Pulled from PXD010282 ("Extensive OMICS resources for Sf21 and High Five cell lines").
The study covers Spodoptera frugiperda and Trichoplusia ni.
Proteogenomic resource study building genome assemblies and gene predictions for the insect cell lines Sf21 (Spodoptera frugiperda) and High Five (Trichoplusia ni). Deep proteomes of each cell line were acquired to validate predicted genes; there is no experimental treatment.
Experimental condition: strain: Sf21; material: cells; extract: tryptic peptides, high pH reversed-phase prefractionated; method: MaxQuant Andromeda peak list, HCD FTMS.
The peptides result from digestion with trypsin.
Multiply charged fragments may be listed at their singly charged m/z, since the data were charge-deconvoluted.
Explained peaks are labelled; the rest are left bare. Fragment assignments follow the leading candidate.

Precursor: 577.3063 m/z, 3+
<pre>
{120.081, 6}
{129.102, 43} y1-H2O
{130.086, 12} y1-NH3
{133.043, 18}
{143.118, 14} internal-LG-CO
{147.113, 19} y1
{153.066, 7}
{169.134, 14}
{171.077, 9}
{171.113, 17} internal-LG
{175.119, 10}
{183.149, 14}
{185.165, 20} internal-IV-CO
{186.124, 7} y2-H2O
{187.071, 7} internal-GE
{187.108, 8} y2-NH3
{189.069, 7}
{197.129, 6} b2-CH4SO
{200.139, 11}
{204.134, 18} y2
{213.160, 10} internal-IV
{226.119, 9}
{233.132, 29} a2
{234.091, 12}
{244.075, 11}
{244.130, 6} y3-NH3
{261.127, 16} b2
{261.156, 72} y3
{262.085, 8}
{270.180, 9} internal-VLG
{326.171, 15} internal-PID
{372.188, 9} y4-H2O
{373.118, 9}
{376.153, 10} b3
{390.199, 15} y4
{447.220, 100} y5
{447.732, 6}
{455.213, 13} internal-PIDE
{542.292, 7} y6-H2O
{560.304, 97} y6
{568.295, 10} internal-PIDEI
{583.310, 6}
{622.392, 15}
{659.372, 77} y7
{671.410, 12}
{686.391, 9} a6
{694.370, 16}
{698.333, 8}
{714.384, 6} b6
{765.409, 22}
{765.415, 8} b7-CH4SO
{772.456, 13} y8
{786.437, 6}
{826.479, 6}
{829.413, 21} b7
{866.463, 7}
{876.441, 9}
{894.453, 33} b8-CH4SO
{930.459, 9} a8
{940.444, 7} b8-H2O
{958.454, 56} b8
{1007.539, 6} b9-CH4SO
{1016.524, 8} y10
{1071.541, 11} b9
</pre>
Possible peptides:
1. M(ox)LDKPIDEIVLGEGGK - very strong
Mods: oxidation on M1
Molecular formula: C75H128N18O26S
Calculated mass: 1728.8968 Da
Bond coverage: 12 of 15
Specificity: one end was not made by the enzyme
Residues whose order the peaks leave open: M1-L2, K4-I6